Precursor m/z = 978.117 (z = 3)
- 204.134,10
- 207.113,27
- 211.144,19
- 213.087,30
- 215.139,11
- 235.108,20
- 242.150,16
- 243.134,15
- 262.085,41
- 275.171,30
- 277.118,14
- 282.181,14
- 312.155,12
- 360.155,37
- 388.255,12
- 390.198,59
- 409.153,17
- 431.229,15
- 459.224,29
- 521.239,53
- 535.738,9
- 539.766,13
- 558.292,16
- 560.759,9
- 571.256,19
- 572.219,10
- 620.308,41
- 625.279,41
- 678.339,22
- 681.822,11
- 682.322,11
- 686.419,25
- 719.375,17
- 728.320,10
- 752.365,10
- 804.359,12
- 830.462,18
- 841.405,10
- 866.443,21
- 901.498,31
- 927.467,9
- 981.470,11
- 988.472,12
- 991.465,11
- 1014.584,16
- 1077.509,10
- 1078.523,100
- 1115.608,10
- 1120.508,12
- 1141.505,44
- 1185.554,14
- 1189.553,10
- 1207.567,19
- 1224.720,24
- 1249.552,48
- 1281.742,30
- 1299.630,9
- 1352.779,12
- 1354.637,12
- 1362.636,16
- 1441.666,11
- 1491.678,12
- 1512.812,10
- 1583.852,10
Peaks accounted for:
ion	m/z
y3	275.17
y4	390.20
y5	521.24
y6	620.31
y7	719.38
y8	866.44
y9	981.47
y10	1078.52
y10²⁺	539.77
y11	1207.57
y12	1354.64
y13	1441.67
b2	262.09
b3	409.15
b5	678.34
b8	991.47
b9	1120.51
b9²⁺	560.76
b10	1249.55
b10²⁺	625.28
b11	1362.64
b11²⁺	681.82
b12	1491.68
y11-H2O	1189.55
b8-CH4SO	927.47
b10-CH4SO	1185.55
int(SF-CO)	207.11
int(PD)	213.09
int(EL-CO)	215.14
int(SF)	235.11
int(EL)	243.13
int(FE)	277.12
int(PDF)	360.16
int(PDFV)	459.22
int(PDFVV)	558.29
int(PTDEE)	572.22
b11²⁺ M+1	682.32
Putative peptide: NM[Oxidation]FIRPTDEELESFEPDFVVMN[Deamidated]GAK
ID confidence: 99%
Modifications: oxidation on M2 and deamidation on N22
Molecular formula: C129H194N30O44S2
Calculated monoisotopic mass: 2931.3307 Da
Share of listed intensity explained: 67%
Bond coverage: 18 of 24
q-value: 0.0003
Protein: Phosphoenolpyruvate carboxykinase (ATP) (pckA, B6EGP7)
Position in protein: 150-174
Organism: Aliivibrio salmonicida
Observed mass: 2931.329 Da

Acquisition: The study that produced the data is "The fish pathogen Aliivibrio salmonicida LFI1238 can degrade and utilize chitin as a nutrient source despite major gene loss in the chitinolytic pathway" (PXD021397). Sample species: Aliivibrio salmonicida LFI1238. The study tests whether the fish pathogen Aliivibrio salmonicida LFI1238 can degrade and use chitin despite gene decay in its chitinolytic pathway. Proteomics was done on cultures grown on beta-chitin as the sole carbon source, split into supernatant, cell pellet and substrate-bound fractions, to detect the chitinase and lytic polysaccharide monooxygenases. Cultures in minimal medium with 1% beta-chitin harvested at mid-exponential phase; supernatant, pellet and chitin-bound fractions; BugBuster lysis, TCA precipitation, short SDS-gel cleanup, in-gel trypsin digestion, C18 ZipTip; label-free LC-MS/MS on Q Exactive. The sample: strain: LFI1238; medium: minimal medium with 1% beta-chitin as sole carbon source; time: mid-exponential phase. Digestion: trypsin. Instrument: Q Exactive, HCD.